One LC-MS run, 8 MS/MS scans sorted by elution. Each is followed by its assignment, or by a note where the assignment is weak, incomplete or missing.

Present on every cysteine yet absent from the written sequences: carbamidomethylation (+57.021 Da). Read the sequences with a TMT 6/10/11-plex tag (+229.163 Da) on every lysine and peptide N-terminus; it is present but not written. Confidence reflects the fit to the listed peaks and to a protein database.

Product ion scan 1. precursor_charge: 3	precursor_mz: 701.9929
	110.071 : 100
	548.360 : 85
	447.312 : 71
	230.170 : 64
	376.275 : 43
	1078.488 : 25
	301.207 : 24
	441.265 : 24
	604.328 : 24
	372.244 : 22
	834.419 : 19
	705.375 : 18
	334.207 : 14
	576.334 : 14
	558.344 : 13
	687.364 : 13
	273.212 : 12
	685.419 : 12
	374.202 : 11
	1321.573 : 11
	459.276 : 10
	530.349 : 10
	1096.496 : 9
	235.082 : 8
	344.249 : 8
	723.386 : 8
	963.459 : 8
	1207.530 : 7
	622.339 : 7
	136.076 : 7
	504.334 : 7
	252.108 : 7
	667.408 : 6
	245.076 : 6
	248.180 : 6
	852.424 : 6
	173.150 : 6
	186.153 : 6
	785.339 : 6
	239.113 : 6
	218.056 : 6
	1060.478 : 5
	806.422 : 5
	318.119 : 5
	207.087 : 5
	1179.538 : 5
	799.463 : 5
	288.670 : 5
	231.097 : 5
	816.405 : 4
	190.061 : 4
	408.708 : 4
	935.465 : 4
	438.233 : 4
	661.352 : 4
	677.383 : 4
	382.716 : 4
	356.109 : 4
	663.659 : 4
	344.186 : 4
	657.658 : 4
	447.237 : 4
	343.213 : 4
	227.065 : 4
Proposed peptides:
  AASYT(ph)EEDENHTAK | very likely
  AAS(ph)YTEEDENHTAK | long shot
Measured neutral mass: 2102.957 Da
Peak assignments, assuming the first:
| m/z | ion |
|---|---|
| 110.071 | imm H |
| 548.360 | y3 |
| 447.312 | y2 |
| 230.170 | intact tag |
| 376.275 | y1 |
| 1078.488 | b8-H3PO4 |
| 301.207 | b1 |
| 441.265 | b3-H2O |
| 604.328 | b4-H2O |
| 372.244 | b2 |
| 834.419 | b6-H3PO4 |
| 705.375 | b5-H3PO4 |
| 334.207 | y4-H2O++ |
| 273.212 | a1 |
| 685.419 | y4 |
| 1321.573 | b10-H3PO4 |
| 459.276 | b3 |
| 530.349 | y3-H2O |
| 344.249 | a2 |
| 963.459 | b7-H3PO4 |
| 1207.530 | b9-H3PO4 |
| 622.339 | b4 |
| 136.076 | imm Y |
| 252.108 | internal-NH |
| 667.408 | y4-H2O |
| 245.076 | internal-ED |
| 785.339 | b5-H2O |
| 239.113 | internal-HT |
| 799.463 | y5 |
| 343.213 | y4++ |
| 227.065 | internal-ED-H2O |

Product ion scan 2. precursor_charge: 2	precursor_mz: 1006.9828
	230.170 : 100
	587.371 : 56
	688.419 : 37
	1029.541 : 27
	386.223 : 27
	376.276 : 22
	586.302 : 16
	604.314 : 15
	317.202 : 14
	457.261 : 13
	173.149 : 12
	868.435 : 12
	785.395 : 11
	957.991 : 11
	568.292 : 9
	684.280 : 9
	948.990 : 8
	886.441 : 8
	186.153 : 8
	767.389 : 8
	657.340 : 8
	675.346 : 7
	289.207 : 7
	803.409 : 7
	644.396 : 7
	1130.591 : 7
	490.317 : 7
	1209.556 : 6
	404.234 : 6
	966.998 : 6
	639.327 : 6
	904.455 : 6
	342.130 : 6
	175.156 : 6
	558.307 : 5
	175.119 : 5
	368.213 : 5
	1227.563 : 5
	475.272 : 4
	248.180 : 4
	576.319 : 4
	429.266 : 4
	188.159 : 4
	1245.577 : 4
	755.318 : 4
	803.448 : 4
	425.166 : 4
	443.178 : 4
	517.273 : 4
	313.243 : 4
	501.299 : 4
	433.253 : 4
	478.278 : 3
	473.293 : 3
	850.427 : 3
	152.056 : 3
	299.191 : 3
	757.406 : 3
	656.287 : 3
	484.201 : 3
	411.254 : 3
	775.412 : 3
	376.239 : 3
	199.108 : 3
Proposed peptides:
  SS(ph)AEAQTPEDTPNK | toss-up
  SSAEAQT(ph)PEDTPNK | long shot
Measured neutral mass: 2011.951 Da
Peak assignments, assuming the first:
| m/z | ion |
|---|---|
| 230.170 | intact tag |
| 587.371 | y3 |
| 688.419 | y4 |
| 1029.541 | y7 |
| 386.223 | b2-H3PO4 |
| 376.276 | y1 |
| 586.302 | b4-H3PO4 |
| 317.202 | b1 |
| 457.261 | b3-H3PO4 |
| 785.395 | b6-H3PO4 |
| 957.991 | precursor-H3PO4++ |
| 684.280 | b4 |
| 886.441 | b7-H3PO4 |
| 657.340 | b5-H3PO4 |
| 289.207 | a1 |
| 1130.591 | y8 |
| 490.317 | y2 |
| 342.130 | internal-PED |
| 1227.563 | b10-H3PO4 |
| 755.318 | b5 |
| 803.448 | y5 |
| 443.178 | internal-TPED |
| 473.293 | y2-NH3 |
| 656.287 | a4 |
| 484.201 | b2 |
| 199.108 | internal-TP |

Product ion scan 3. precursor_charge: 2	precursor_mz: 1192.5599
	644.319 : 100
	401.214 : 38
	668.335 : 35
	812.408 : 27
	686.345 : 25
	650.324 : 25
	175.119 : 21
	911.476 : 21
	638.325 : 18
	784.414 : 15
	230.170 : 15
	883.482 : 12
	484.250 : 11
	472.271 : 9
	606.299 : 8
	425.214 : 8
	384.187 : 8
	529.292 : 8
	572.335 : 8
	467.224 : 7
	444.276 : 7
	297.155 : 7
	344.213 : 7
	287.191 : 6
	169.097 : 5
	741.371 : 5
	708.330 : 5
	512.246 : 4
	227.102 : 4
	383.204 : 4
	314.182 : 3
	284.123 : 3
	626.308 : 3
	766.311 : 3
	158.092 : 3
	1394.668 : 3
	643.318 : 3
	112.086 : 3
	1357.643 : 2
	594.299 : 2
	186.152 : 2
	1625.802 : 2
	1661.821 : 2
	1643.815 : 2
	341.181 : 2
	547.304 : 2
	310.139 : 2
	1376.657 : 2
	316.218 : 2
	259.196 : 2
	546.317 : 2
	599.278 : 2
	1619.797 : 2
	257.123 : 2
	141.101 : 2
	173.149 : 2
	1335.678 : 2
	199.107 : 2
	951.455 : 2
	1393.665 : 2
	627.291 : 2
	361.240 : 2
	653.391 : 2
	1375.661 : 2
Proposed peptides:
  GGQGDPAVPAQQPADPST(ph)PER | near certain
Measured neutral mass: 2383.105 Da
Peak assignments:
| m/z | ion |
|---|---|
| 644.319 | b5 |
| 401.214 | y3 |
| 668.335 | y6-H3PO4 |
| 812.408 | b7 |
| 175.119 | y1 |
| 911.476 | b8 |
| 784.414 | a7 |
| 230.170 | intact tag |
| 883.482 | a8 |
| 484.250 | y4-H3PO4 |
| 472.271 | b3 |
| 425.214 | internal-PAQQ |
| 384.187 | y3-NH3 |
| 529.292 | b4 |
| 444.276 | a3 |
| 297.155 | internal-PAQ |
| 344.213 | b2 |
| 287.191 | b1 |
| 169.097 | internal-PA |
| 741.371 | b6 |
| 227.102 | internal-PE |
| 383.204 | y3-H2O |
| 284.123 | internal-DPA |
| 626.308 | b5-H2O |
| 766.311 | y6 |
| 158.092 | y1-NH3 |
| 112.086 | imm R-NH3 |
| 1376.657 | y13-H3PO4 isotope |
| 316.218 | a2 |
| 259.196 | a1 |
| 257.123 | internal-QQ |
| 141.101 | internal-PA-CO |
| 1335.678 | b12 |
| 199.107 | internal-PE-CO |
| 951.455 | y9-H3PO4 |
| 627.291 | b5-NH3 |
| 1375.661 | y13-H3PO4 |

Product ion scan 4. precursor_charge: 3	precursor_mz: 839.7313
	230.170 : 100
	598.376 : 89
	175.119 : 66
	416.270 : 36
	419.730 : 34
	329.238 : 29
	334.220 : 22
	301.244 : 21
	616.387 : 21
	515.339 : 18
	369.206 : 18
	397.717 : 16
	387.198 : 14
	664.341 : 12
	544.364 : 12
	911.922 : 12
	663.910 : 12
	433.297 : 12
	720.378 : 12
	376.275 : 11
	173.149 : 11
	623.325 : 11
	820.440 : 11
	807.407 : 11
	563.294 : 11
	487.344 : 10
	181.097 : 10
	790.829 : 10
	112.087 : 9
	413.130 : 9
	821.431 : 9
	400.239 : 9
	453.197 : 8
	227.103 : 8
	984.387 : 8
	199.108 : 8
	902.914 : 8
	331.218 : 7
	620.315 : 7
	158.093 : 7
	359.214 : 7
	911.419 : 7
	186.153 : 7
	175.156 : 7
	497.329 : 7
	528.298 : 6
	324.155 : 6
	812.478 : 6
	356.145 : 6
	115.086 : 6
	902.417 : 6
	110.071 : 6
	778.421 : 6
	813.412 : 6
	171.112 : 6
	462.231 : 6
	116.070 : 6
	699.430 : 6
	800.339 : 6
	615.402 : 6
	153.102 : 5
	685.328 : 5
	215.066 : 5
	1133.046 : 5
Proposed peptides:
  VSVT(ph)PPEESQNSDTPPRPDR | long shot
  VSVTPPEES(ph)QNSDTPPRPDR | long shot
  VSVTPPEESQNS(ph)DTPPRPDR | long shot
  VSVTPPEESQNSDT(ph)PPRPDR | long shot
Measured neutral mass: 2516.172 Da
Peak assignments, assuming the first:
| m/z | ion |
|---|---|
| 230.170 | intact tag |
| 598.376 | b4-H3PO4 |
| 175.119 | y1 |
| 416.270 | b2 |
| 419.730 | y7++ |
| 329.238 | b1 |
| 301.244 | a1 |
| 515.339 | b3 |
| 369.206 | y6++ |
| 387.198 | y3 |
| 911.922 | y16++ isotope |
| 720.378 | y6-NH3 |
| 623.325 | y5-NH3 |
| 820.440 | y7-H2O |
| 563.294 | internal-PPRPD |
| 487.344 | a3 |
| 181.097 | internal-TP-H2O |
| 112.087 | imm R-NH3 |
| 821.431 | y7-NH3 |
| 453.197 | internal-PPEE |
| 227.103 | internal-PE |
| 199.108 | internal-TP |
| 902.914 | y16-NH3++ |
| 158.093 | y1-NH3 |
| 911.419 | y16++ |
| 497.329 | b3-H2O |
| 324.155 | internal-PPE |
| 356.145 | internal-PEE |
| 902.417 | y16-H2O++ |
| 171.112 | internal-TP-CO |
| 685.328 | y12++ |

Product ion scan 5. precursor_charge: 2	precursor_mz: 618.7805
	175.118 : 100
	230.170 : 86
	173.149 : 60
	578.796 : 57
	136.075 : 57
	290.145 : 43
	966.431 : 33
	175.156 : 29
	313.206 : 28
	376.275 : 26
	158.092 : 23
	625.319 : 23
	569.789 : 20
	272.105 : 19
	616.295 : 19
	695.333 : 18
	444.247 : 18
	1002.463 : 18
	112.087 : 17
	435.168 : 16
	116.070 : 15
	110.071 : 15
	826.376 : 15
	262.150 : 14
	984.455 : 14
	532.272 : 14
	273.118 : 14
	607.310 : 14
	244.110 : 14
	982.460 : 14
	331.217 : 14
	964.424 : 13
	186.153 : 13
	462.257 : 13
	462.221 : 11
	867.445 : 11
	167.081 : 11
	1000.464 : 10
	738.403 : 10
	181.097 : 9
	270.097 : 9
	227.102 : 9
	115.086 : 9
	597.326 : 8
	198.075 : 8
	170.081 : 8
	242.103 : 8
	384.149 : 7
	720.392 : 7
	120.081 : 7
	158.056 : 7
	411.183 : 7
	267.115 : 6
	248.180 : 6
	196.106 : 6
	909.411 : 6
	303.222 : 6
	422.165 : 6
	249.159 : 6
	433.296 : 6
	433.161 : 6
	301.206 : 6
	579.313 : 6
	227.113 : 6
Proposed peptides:
  T(ph)MYLEDR | near certain
Measured neutral mass: 1235.546 Da
Peak assignments:
| m/z | ion |
|---|---|
| 175.118 | y1 |
| 230.170 | intact tag |
| 136.075 | imm Y |
| 290.145 | y2 |
| 158.092 | y1-NH3 |
| 569.789 | precursor-H3PO4++ |
| 695.333 | y5 |
| 444.247 | b2-H3PO4 |
| 112.087 | imm R-NH3 |
| 826.376 | y6 |
| 532.272 | y4 |
| 273.118 | y2-NH3 |
| 607.310 | b3-H3PO4 |
| 720.392 | b4-H3PO4 |
| 411.183 | b1 |

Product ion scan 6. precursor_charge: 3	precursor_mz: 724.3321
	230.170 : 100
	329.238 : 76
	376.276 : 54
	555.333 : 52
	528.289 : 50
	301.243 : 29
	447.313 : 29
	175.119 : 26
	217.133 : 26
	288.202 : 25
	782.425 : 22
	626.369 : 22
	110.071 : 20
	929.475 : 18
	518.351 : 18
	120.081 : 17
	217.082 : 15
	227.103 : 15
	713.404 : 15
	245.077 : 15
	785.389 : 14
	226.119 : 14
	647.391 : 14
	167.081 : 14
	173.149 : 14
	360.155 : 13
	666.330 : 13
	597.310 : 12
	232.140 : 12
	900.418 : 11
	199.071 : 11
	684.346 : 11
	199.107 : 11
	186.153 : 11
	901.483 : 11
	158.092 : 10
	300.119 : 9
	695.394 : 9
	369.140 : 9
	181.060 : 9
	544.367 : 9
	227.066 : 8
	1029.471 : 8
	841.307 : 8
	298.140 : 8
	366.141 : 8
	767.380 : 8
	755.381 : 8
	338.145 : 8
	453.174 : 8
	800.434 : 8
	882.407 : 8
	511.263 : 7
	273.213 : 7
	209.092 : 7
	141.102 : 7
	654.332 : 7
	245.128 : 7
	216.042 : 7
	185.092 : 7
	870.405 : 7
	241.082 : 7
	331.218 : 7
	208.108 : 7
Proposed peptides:
  VPEASSEPFDTSS(ph)PQAGR | very likely
Measured neutral mass: 2169.974 Da
Peak assignments:
| m/z | ion |
|---|---|
| 230.170 | intact tag |
| 329.238 | b1 |
| 555.333 | b3 |
| 528.289 | y5 |
| 301.243 | a1 |
| 175.119 | y1 |
| 782.425 | b6-H2O |
| 626.369 | b4 |
| 929.475 | b7 |
| 120.081 | imm F |
| 713.404 | b5 |
| 785.389 | y8-H3PO4 |
| 360.155 | internal-PFD |
| 597.310 | y6-H3PO4 |
| 232.140 | y2 |
| 900.418 | y9-H3PO4 |
| 684.346 | y7-H3PO4 |
| 901.483 | a7 |
| 158.092 | y1-NH3 |
| 695.394 | b5-H2O |
| 298.140 | internal-PEA |
| 800.434 | b6 |
| 511.263 | y5-NH3 |

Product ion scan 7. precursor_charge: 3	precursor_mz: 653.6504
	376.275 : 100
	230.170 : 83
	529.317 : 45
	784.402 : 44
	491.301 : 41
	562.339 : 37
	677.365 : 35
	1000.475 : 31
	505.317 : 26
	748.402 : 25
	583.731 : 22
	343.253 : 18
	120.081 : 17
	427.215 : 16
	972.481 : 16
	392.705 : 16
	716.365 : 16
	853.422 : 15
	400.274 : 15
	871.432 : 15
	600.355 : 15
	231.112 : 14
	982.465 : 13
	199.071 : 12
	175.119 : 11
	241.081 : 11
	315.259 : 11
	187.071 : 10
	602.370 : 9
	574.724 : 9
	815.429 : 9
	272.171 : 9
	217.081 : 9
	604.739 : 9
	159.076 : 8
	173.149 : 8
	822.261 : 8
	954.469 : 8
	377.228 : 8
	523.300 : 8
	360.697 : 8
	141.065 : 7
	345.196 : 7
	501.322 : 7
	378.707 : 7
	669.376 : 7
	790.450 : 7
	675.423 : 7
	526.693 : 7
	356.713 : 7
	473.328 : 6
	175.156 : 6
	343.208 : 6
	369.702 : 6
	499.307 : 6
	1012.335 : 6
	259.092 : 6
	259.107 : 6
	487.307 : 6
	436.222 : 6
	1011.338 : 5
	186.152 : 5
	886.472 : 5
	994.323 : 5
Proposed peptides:
  LGEAS(ph)DSELADADK | near certain
Measured neutral mass: 1957.929 Da
Peak assignments:
| m/z | ion |
|---|---|
| 376.275 | y1 |
| 230.170 | intact tag |
| 529.317 | b3 |
| 784.402 | b6-H3PO4 |
| 491.301 | y2 |
| 562.339 | y3 |
| 677.365 | y4 |
| 1000.475 | b8-H3PO4 |
| 748.402 | y5 |
| 343.253 | b1 |
| 400.274 | b2 |
| 871.432 | b7-H3PO4 |
| 600.355 | b4 |
| 199.071 | internal-SE-H2O |
| 315.259 | a1 |
| 187.071 | internal-GE |
| 217.081 | internal-SE |
| 159.076 | internal-GE-CO |
| 501.322 | a3 |
| 669.376 | b5-H3PO4 |

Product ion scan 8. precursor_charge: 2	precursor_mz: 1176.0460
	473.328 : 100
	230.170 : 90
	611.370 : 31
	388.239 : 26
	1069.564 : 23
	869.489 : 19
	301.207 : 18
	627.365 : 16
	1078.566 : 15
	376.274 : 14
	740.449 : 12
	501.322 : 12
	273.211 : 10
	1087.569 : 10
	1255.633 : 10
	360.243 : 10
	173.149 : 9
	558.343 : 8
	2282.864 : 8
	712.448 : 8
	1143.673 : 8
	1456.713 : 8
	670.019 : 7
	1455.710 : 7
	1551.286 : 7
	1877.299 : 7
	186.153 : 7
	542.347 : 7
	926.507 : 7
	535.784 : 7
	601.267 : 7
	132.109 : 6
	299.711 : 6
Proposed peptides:
  ASLGS(ph)LEGEAEAEASS(ph)PK | very likely
Measured neutral mass: 2350.077 Da
Peak assignments:
| m/z | ion |
|---|---|
| 473.328 | y2 |
| 230.170 | intact tag |
| 388.239 | b2 |
| 869.489 | b7-H3PO4 |
| 301.207 | b1 |
| 627.365 | b5-H3PO4 |
| 376.274 | y1 |
| 740.449 | b6-H3PO4 |
| 501.322 | b3 |
| 273.211 | a1 |
| 1255.633 | b11-H3PO4 |
| 360.243 | a2 |
| 558.343 | b4 |
| 1456.713 | b13-H3PO4 isotope |
| 1455.710 | b13-H3PO4 |
| 542.347 | y3-H3PO4 |
| 926.507 | b8-H3PO4 |

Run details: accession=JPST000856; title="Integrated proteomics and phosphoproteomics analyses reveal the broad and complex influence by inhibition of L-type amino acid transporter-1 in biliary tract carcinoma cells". organism=Homo sapiens. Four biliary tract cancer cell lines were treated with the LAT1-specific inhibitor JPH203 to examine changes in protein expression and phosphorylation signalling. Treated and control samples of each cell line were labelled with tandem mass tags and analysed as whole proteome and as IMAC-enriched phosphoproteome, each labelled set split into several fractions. The sample: strain: HuCCT1; material: biliary tract cancer cells; extract: IMAC phosphopeptide enrichment. The protein sample was treated with trypsin for digestion. Mass spectrometer used: Q Exactive.